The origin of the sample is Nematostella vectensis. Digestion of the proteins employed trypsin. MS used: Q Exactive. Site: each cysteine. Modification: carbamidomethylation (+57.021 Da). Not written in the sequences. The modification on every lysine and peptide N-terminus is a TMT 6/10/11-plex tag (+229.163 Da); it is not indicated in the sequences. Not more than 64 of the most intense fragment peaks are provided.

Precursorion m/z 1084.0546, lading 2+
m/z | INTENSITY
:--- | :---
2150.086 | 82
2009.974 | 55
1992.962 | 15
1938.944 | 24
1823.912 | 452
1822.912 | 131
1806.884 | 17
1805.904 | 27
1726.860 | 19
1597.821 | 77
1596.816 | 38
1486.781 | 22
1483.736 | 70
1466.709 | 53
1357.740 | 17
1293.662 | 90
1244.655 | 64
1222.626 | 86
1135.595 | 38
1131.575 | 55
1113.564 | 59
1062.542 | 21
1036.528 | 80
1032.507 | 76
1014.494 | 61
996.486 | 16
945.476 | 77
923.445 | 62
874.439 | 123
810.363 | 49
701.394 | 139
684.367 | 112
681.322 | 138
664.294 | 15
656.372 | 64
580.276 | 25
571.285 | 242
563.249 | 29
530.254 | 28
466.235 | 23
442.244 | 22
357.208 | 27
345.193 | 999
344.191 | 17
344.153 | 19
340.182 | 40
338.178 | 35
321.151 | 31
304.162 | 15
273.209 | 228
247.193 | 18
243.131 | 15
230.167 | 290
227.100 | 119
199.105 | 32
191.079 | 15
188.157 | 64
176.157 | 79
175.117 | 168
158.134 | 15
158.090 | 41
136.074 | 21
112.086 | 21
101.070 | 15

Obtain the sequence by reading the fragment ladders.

Taking the precursor at m/z 1084.0546 with its charge of 2+, we get a neutral mass of 2166.095 Da.

y ions: C-terminus first, starting mass water plus a proton (19.018):
y1 175.117: +156.099 = R
y2 338.178: +163.061 = Y
y3 466.235: +128.057 = Q
y4 580.276: +114.041 = N
y5 681.322: +101.046 = T
y6 810.363: +129.041 = E
y7 923.445: +113.082 = L/I
y8 1036.528: +113.083 = L/I
y9 1135.595: +99.067 = V
y10 1222.626: +87.031 = S
y11 1293.662: +71.036 = A
y12 1483.736: +190.074 = W(+3.99)
y13 1596.816: +113.080 = L/I
y15 1822.912: +226.096 = a gap that could be E + P
From the final y ion to the full peptide (MH+): 344.19 = D with the terminal +229.16

b ions in order from the N-terminus, measured from a proton (1.007):
b1 345.193: +344.186 = D with the terminal +229.16
b2 442.244: +97.051 = P
b3 571.285: +129.041 = E
b4 684.367: +113.082 = L/I
b5 874.439: +190.072 = W(+3.99)
b6 945.476: +71.037 = A
b7 1032.507: +87.031 = S
b8 1131.575: +99.068 = V
b9 1244.655: +113.080 = L/I
b10 1357.740: +113.085 = L/I
b11 1486.781: +129.041 = E

The matching sequence is DPELW[Trp->Kynurenin]ASVLLETNQYR, which has a calculated mass of 2166.116 Da. Note that the steps do not separate L from I.

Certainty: 0.90
Identified fragments:
immonium Q 101.070
immonium R-NH3 112.086
immonium Y 136.074
y1-NH3 158.090
y1 175.117
int. PE-CO 199.105
int. PE 227.100
whole tag 230.167
int. EL 243.131
int. LW[Trp->Kynurenin] 304.162
y2-NH3 321.151
y2 338.178
int. PEL 340.182
int. TNQ 344.153
b1 345.193
b2 442.244
y3 466.235
int. PELW[Trp->Kynurenin] 530.254
y4-NH3 563.249
b3 571.285
y4 580.276
a4 656.372
y5-NH3 664.294
y5 681.322
b4 684.367
y6 810.363
b5 874.439
y7 923.445
b6 945.476
b7-H2O 1014.494
b7 1032.507
y8 1036.528
b8-H2O 1113.564
b8 1131.575
y9 1135.595
y10 1222.626
b9 1244.655
y11 1293.662
b10 1357.740
y12-NH3 1466.709
y12 1483.736
b11 1486.781
y13 1596.816
y15 1822.912